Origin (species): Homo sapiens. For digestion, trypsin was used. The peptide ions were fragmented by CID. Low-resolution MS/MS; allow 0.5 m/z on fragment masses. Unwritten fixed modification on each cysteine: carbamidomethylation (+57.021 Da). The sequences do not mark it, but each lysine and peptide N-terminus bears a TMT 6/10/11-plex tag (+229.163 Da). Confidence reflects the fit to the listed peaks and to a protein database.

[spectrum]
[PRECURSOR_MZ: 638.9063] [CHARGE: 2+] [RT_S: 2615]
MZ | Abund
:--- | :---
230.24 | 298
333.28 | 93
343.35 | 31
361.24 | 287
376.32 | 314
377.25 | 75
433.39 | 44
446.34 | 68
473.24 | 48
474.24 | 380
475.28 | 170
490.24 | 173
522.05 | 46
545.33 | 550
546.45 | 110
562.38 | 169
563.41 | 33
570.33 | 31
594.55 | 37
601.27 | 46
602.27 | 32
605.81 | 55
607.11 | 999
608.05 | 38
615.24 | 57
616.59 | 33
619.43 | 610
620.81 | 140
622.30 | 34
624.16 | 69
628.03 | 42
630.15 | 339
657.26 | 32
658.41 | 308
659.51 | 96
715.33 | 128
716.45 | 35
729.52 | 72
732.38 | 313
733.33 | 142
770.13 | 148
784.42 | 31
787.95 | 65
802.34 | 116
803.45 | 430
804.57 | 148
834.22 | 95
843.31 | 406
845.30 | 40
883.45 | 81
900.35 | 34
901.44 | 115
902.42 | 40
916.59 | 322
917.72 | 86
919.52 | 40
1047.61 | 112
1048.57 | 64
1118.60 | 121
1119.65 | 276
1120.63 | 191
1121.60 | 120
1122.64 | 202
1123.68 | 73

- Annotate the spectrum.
  - 376.32: y1
- 562.38: y3
- 619.43: y4
- 732.38: y5
- 803.45: y6
- 916.59: y7
- 361.24: b1
- 474.24: b2
- 545.33: b3
- 658.41: b4
- 802.34: b6
- 901.44: b7
- 784.42: b6-H2O
- 883.45: b7-H2O
- 333.28: a1
- 446.34: a2
- 630.15: prec-H2O 2+
- 377.25: y1 isotope
- 546.45: b3 isotope
- 563.41: y3 isotope
- 659.51: b4 isotope
- 733.33: y5 isotope
- 804.57: y6 isotope
- 902.42: b7 isotope
- 917.72: y7 isotope

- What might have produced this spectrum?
  1. MLALGSVK (confidence 99%)

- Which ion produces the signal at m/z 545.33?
  That peak, m/z 545.33, is b3: the first 3 residues (MLA), charge 1+.

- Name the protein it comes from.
  Importin-9 (IPO9, Q96P70), residues 451 to 458.

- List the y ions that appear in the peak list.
  y1, y3, y4, y5, y6 and y7.

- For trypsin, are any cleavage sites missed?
  The peptide contains none.